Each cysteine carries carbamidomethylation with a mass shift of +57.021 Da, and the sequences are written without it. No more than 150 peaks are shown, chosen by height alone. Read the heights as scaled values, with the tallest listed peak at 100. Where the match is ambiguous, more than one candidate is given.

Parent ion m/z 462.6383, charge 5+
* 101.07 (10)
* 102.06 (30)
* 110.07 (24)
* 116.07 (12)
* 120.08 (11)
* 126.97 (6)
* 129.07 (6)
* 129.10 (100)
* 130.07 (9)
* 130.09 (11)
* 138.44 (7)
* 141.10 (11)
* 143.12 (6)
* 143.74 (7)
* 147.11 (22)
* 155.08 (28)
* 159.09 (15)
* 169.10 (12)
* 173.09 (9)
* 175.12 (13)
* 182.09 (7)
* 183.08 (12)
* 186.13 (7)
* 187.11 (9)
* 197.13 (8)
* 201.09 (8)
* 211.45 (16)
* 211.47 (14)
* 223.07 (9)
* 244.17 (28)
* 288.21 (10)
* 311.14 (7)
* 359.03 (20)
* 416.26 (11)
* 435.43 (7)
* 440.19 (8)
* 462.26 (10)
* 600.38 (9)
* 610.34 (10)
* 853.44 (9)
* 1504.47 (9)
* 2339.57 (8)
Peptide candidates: {"QAEADKLEAGKTDVGWGHQIR": 0.90}
Chemical formula: C99H157N31O33 | Mass error: -0.4 ppm | Intensity explained: 27% | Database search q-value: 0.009 | Taxon: Cupriavidus necator
Labelled peaks: {"101.07": "a1", "102.06": "imm(E)", "110.07": "imm(H)", "159.09": "imm(W)", "175.12": "y1", "182.09": "b2-H2O", "183.08": "b2-NH3", "288.21": "y2", "311.14": "b3-H2O", "416.26": "y3", "610.34": "y5", "853.44": "y7"}

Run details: The sample originates from Cupriavidus necator H16. Experimental condition: strain: Re2058/pCB113 (derived from H16); material: promoter pull-down eluate from crude protein extract; medium: mineral salts medium with canola oil and urea; treatment: promoter DNA pull-down. Enzymatic digestion was performed using trypsin. MS/MS acquired on Q Exactive HF. Charge deconvolution was applied to those fragments whose charge was readable.